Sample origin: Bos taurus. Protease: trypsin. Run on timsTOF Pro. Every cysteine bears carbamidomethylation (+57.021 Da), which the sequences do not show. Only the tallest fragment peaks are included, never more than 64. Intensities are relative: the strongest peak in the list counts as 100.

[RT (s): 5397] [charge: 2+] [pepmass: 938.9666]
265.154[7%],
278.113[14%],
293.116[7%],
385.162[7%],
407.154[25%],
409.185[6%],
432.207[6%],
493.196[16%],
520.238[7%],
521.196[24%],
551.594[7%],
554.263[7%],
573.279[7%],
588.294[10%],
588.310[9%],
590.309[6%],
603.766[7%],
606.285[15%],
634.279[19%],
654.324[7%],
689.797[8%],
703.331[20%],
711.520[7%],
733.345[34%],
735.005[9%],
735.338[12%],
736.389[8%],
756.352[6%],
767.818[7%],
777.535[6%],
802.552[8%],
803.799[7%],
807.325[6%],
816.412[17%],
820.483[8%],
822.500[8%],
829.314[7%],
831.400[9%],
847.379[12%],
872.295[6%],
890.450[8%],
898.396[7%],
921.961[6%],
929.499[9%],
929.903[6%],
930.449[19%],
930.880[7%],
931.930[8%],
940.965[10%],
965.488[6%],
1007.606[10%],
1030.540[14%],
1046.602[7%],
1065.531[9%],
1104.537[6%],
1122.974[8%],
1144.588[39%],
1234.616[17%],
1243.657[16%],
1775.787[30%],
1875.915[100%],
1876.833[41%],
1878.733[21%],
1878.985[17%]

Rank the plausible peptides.
- NYENLVNTLLDGVEQR, probability 0.99

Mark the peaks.
- y5+, 588.310
- y6+, 703.331
- y7+, 816.412
- y8+, 929.499
- y9+, 1030.540
- y10+, 1144.588
- y11+, 1243.657
- b2+, 278.113
- b3+, 407.154
- b4+, 521.196
- b5+, 634.279
- b6+, 733.345
- b7+, 847.379
- a5+, 606.285
- precursor-NH3++, 930.449
- int YENL, 520.238

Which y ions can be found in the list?
y5, y6, y7, y8, y9, y10 and y11.